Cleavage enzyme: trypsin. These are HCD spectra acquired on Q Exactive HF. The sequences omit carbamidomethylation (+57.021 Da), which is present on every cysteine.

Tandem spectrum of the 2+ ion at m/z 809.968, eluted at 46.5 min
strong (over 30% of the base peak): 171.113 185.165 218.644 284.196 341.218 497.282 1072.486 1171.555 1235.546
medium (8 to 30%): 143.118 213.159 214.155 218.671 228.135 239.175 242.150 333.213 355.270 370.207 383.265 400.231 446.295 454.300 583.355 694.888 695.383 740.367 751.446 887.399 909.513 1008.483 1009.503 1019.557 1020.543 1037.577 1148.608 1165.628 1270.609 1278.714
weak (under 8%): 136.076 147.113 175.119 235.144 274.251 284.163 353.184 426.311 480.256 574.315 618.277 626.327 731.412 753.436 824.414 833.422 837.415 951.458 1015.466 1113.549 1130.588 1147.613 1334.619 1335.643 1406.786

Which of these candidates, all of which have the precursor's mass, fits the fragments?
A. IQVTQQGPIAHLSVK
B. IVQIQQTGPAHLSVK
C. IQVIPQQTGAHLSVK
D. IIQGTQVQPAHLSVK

Answer: B (IVQIQQTGPAHLSVK). Compare the matched b and y ions: 8 for A, 13 for B, 10 for C and 6 for D.

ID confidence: 0.99
Fragment annotation: 341.218 [b3] | 185.165 [a2] | 909.513 [y9] | 1148.608 [y11-NH3] | 213.159 [b2] | 1165.628 [y11] | 1278.714 [y12] | 1020.543 [y10-NH3] | 1037.577 [y10] | 751.446 [y7] | 583.355 [y5] | 333.213 [y3] | 695.383 [y13-NH3²⁺] | 370.207 [int QIQ] | 454.300 [b4] | 446.295 [y4] | 1019.557 [b10-NH3] | 694.888 [y13-H2O²⁺] | 1147.613 [y11-H2O] | 1406.786 [y13] | 147.113 [y1] | 574.315 [y11-H2O²⁺]
Likely also present: VALVYGQM[Oxidation]NEPPGAR, 2+, precursor 809.41. Ions: 171.113 [b2] | 175.119 [y1] | 284.196 [b3] | 383.265 [b4] | 400.231 [y4] | 497.282 [y5] | 626.327 [y6] | 731.412 [b7] | 740.367 [y7] | 887.399 [y8] | 1015.466 [y9] | 1072.486 [y10] | 1235.546 [y11] | 1334.619 [y12]